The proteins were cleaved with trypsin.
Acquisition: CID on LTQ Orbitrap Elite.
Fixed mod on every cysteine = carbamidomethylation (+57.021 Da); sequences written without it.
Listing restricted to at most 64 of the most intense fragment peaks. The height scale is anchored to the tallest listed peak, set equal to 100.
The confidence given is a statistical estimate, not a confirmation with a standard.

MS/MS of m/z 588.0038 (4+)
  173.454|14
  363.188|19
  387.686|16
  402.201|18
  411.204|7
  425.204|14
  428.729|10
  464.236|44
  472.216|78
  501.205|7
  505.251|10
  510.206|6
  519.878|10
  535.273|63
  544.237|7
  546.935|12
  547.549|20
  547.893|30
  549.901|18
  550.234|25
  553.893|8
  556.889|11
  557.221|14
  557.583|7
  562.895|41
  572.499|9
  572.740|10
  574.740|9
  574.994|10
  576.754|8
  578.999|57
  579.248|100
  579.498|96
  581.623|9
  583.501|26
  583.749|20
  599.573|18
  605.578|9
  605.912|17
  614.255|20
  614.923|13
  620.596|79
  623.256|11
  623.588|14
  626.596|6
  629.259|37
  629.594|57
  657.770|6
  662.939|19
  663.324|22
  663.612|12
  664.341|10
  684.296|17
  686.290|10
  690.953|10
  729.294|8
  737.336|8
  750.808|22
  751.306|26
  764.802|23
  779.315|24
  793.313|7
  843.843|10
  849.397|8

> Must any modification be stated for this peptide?
Yes. To report: formylation on T15.

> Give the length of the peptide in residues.
Residue count: 21.

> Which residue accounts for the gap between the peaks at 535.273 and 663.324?
The gap is 128.051, which matches glutamine (Q), residue mass 128.059.

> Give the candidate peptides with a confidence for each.
READPDDHYQSGEGT(+27.99)QATTDK [fairly confident, 90%]

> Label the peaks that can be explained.
472.216 → b4
535.273 → y5
629.594 → b17(3+) M+1
464.236 → y4
562.895 → b15(3+)
629.259 → b17(3+)
751.306 → b13(2+) M+1
583.501 → prec-H2O(4+)
550.234 → b9(2+)
779.315 → b14(2+)
663.324 → y6
750.808 → b13(2+)
614.255 → b10(2+)
583.749 → prec-NH3(4+)
662.939 → b18(3+)
363.188 → y3
402.201 → QATT internal
605.912 → b16(3+) M+1
684.296 → b6
387.686 → y7-H2O(2+)
425.204 → y8(2+)
843.843 → b15(2+)
686.290 → b12(2+)
519.878 → b14(3+)
605.578 → b16(3+)
849.397 → y8
626.596 → y17(3+)
657.770 → b11(2+)

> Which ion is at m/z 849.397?
The peak at m/z 849.397 is the ion y8, which here means the last 8 residues (GTQATTDK), charge 1+.

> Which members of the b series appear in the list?
b4, b6, b9, b10, b11, b12, b13, b14, b15, b16, b17 and b18.

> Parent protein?
Inositol 1,4,5-trisphosphate-gated calcium channel ITPR1 (Itpr1, P11881), residues 1931 to 1951.

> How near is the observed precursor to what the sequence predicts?
The expected m/z is 588.0020, making the error +3.1 ppm.